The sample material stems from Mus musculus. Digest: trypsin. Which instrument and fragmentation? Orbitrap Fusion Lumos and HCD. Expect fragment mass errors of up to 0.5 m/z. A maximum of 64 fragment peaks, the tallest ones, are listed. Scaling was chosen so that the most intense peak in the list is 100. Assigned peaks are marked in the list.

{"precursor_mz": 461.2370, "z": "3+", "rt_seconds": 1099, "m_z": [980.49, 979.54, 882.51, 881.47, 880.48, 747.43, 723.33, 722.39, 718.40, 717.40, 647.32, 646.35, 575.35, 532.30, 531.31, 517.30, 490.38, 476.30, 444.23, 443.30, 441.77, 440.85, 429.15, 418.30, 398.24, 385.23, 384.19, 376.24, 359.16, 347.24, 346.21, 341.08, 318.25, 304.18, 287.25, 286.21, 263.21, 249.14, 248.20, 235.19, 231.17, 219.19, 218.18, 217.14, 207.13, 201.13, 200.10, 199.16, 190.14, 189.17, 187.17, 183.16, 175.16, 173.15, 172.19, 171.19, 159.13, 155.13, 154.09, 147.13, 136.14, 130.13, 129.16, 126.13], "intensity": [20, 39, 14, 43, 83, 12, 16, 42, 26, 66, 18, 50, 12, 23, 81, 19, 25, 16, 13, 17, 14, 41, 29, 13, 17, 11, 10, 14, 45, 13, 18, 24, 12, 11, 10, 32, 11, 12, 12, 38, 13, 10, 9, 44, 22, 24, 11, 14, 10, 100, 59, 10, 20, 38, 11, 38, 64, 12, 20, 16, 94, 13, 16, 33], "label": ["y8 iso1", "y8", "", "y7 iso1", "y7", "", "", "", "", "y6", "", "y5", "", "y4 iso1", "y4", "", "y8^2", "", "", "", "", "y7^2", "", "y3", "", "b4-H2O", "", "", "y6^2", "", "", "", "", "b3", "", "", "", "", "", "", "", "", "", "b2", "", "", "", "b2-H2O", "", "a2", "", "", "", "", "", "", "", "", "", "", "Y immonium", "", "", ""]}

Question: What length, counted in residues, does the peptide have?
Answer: 12 residues long.

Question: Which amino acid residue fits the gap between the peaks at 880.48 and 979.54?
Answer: The gap comes to 99.06. The residue that fits is valine (V), residue mass 99.07.

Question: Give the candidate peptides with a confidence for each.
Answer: SESVVYADIRKD [0.99]

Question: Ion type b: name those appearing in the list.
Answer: b2 and b3.

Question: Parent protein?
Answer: Myelin protein zero-like protein 1 (Mpzl1, Q3TEW6), residues 259 to 270.